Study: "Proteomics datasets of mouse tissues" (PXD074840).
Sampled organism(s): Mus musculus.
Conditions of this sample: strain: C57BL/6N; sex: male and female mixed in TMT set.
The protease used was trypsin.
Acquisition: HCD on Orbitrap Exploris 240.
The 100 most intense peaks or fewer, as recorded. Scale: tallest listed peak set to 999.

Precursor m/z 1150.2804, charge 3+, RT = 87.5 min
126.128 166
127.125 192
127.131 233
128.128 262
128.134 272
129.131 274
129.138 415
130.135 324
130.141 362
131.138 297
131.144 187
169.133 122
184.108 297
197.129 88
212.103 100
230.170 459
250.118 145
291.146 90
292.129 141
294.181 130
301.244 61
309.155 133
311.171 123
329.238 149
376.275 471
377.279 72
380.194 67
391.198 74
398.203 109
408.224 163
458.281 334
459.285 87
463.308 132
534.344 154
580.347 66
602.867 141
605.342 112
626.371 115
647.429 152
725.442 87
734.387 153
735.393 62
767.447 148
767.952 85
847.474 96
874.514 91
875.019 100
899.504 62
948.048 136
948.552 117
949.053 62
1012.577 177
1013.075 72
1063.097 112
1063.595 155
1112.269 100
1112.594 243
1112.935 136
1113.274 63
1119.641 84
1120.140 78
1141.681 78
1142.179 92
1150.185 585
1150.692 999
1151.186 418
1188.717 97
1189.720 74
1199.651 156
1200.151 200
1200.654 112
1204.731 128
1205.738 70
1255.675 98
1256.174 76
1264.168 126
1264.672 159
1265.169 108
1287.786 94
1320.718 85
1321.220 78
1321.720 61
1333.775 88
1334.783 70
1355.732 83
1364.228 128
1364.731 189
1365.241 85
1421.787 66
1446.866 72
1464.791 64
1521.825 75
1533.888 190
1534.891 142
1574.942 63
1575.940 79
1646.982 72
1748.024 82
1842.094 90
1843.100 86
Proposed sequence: NPPVNSLSLEC[Carbamidomethyl]LTEFTISLEK[TMT6plex]LENDK[TMT6plex] (0.99)
Error: -0.6 ppm
Intensity explained: 70%
Backbone bonds with an ion: 22 of 25
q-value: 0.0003
Taxon: Mus musculus
Annotation: reporter ion = 126.13, reporter ion = 127.13, reporter ion = 127.13, reporter ion = 128.13, reporter ion = 128.13, reporter ion = 129.13, reporter ion = 129.14, reporter ion = 130.14, reporter ion = 130.14, reporter ion = 131.14, reporter ion = 131.14, int. PV-CO = 169.13, a2 = 184.11, int. PV = 197.13, b2 = 212.10, intact tag = 230.17, b3-H2O = 291.15, b3-NH3 = 292.13, int. PPV = 294.18, b3 = 309.16, int. PVN = 311.17, y1 = 376.28, y1 M+1 = 377.28, b4-NH3 = 391.20, int. PVNS = 398.20, b4 = 408.22, y6++ = 602.87, y3 = 605.34, y4 = 734.39, y4 M+1 = 735.39, y9++ = 767.45, y9++ M+1 = 767.95, y5 = 847.47, y11++ = 874.51, y11++ M+1 = 875.02, y12++ = 948.05, y12++ M+1 = 948.55, y12++ M+2 = 949.05, y13++ = 1012.58, y13++ M+1 = 1013.08, y14++ = 1063.10, y14++ M+1 = 1063.60, y25+++ = 1112.27, y25+++ M+1 = 1112.59, y25+++ M+2 = 1112.94, y25+++ M+3 = 1113.27, y15++ = 1119.64, y15++ M+1 = 1120.14, y16++ = 1199.65, y16++ M+1 = 1200.15, y16++ M+2 = 1200.65, y6 = 1204.73, y6 M+1 = 1205.74, y17-NH3++ = 1255.68, y17-NH3++ M+1 = 1256.17, y17++ = 1264.17, y17++ M+1 = 1264.67, y17++ M+2 = 1265.17, y18++ = 1320.72, y18++ M+1 = 1321.22, y18++ M+2 = 1321.72, y7 = 1333.78, y7 M+1 = 1334.78, y19-NH3++ = 1355.73, y19++ = 1364.23, y19++ M+1 = 1364.73, y19++ M+2 = 1365.24, y8 = 1446.87, y9 = 1533.89, y9 M+1 = 1534.89, y10 = 1646.98, y11 = 1748.02